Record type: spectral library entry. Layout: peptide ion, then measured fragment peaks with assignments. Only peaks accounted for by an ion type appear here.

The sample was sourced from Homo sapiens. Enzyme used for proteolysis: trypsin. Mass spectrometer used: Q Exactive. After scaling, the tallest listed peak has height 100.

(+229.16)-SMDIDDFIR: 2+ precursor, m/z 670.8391
112.086 6 imm(R-NH3)
120.081 72 imm(F)
158.092 15 y1-NH3
175.119 73 y1
201.123 7 internal DI-CO
219.080 4 internal MD-CO
229.118 9 internal DI
230.170 73 cleaved tag
235.107 9 internal DF-CO
247.074 4 internal MD
263.102 5 internal DF
271.176 16 y2-NH3
288.202 9 y2
289.207 12 a1
317.202 25 b1
344.145 11 internal DID
378.129 7 internal DDF
418.245 4 y3-NH3
420.248 7 a2
435.271 86 y3
448.242 10 b2
459.173 5 internal DIDD
533.271 8 y4-NH3
550.297 45 y4
563.268 94 b3
648.301 5 y5-NH3
665.326 3 y5
676.354 14 b4
778.407 38 y6
791.378 34 b5
888.396 4 b6-H2O
893.437 5 y7
906.405 100 b6
1024.477 5 y8
1025.480 8 a7
1053.472 15 b7
ID confidence: confident

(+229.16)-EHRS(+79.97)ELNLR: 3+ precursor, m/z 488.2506
110.071 58 imm(H)
112.087 33 imm(R-NH3)
157.108 9 y1-H2O
158.092 31 y1-NH3
175.119 100 y1
228.133 12 internal LN
230.169 64 cleaved tag
248.639 7 b2++
271.175 12 y2-NH3
288.202 17 y2
318.176 13 b3-NH3++
326.688 15 b3++
331.217 33 a1
359.212 67 b1
361.200 15 b4-H3PO4++
385.218 15 y3-NH3
402.245 20 y3
425.721 26 b5-H3PO4++
455.591 40 prec-H3PO4+++
468.274 17 a2
482.264 8 b6-H3PO4++
496.270 22 b2
503.781 18 y8-H3PO4++
515.329 32 y4
539.285 41 b7-H3PO4++
626.361 13 y5-H2O
644.371 28 y5
713.392 49 y6-H3PO4
ID confidence: confident